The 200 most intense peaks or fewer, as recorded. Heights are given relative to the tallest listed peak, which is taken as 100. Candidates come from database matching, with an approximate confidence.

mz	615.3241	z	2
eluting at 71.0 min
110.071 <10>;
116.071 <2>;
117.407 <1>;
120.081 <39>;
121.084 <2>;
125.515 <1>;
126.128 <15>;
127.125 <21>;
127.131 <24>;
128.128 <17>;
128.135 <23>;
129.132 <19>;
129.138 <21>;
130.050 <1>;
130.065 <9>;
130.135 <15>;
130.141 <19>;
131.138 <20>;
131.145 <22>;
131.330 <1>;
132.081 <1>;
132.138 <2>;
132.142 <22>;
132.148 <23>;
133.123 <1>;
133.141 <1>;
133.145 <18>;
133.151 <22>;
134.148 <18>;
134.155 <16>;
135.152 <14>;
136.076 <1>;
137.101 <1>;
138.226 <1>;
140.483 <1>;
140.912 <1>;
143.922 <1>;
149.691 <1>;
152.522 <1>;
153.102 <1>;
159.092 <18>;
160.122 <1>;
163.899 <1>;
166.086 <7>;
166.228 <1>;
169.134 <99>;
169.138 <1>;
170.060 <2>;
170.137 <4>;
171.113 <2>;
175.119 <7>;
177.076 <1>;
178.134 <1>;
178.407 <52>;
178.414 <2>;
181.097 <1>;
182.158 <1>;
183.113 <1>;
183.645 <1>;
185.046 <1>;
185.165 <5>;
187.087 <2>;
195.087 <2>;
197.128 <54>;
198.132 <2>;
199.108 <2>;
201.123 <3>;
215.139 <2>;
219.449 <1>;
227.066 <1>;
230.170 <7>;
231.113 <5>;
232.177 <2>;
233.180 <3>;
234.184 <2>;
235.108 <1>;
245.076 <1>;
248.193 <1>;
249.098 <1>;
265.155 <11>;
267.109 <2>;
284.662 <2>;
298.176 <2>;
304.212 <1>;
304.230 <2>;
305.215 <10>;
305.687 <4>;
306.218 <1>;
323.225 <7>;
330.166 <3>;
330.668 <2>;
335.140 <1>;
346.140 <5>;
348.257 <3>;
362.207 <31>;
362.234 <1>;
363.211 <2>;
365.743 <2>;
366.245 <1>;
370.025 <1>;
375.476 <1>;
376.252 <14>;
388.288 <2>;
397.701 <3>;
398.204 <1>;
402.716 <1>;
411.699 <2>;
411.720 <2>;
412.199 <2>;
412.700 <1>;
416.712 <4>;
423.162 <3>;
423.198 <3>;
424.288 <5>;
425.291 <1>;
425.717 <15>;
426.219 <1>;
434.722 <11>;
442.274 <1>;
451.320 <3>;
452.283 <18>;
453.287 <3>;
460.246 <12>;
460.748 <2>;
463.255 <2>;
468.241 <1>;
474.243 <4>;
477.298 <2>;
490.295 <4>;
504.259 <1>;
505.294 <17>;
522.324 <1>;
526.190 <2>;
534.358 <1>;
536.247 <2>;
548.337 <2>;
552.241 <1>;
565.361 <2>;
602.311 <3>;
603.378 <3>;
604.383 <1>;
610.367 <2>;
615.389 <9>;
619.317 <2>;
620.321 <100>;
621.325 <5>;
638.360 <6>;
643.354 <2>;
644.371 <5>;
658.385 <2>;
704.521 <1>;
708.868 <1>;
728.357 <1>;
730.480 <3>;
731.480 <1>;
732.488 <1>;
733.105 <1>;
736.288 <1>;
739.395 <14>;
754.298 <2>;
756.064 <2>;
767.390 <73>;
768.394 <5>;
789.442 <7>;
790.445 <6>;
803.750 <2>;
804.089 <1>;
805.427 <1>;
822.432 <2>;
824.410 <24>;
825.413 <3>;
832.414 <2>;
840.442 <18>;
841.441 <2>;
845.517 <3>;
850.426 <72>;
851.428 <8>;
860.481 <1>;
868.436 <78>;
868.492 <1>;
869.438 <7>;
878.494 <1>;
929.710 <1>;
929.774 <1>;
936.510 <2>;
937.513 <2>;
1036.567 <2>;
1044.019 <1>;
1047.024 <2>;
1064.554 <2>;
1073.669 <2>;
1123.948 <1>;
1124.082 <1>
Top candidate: (tmtpro)-AEDFTPVF (prob. 99%)
PTMs: a TMTpro tag on the N-terminus; Formula: C52[13C]7H85N9[15N]2O17; Precursor mass error: +2.9 ppm; Intensity explained: 71%; Cleavages seen: 7 of 7; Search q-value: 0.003; Neutral mass: 1228.634 Da; Residues the ladder does not order: none
Ion assignments: 120.081 F immonium, 121.084 F immonium isotope, 126.128 tag reporter, 127.125 tag reporter, 127.131 tag reporter, 128.128 tag reporter, 128.135 tag reporter, 129.132 tag reporter, 129.138 tag reporter, 130.135 tag reporter, 130.141 tag reporter, 131.138 tag reporter, 131.145 tag reporter, 132.138 tag reporter, 132.142 tag reporter, 132.148 tag reporter, 133.141 tag reporter, 133.145 tag reporter, 133.151 tag reporter, 134.148 tag reporter, 134.155 tag reporter, 135.152 tag reporter, 166.086 y1, 169.134 internal PV-CO, 170.137 internal PV-CO isotope, 171.113 internal TP-CO, 181.097 internal TP-H2O, 197.128 internal PV, 198.132 internal PV isotope, 199.108 internal TP, 227.066 internal ED-H2O, 245.076 internal ED, 265.155 y2, 298.176 internal TPV, 305.215 tag ion, 306.218 tag ion isotope, 348.257 a1, 362.207 y3, 363.211 y3 isotope, 376.252 b1, 463.255 y4, 477.298 a2, 505.294 b2, 602.311 b3-H2O, 620.321 b3, 621.325 b3 isotope, 739.395 a4, 767.390 b4, 768.394 b4 isotope, 840.442 a5, 841.441 a5 isotope, 850.426 b5-H2O, 851.428 b5-H2O isotope, 868.436 b5, 869.438 b5 isotope, 1036.567 a7, 1064.554 b7

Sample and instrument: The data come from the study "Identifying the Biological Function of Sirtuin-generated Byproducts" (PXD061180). Source species: Homo sapiens. Sample conditions: strain: HCT116; material: cell lysate; extract: soluble fraction after 48-58 °C heat gradient; multiplexed treatments: water control, O-acetyl-ADP-ribose, ADP-ribose, nicotinamide, NAD, AMP (1 mM each). Peptides were generated by digestion with trypsin. Fragmentation by HCD; spectra measured on Orbitrap Fusion Lumos.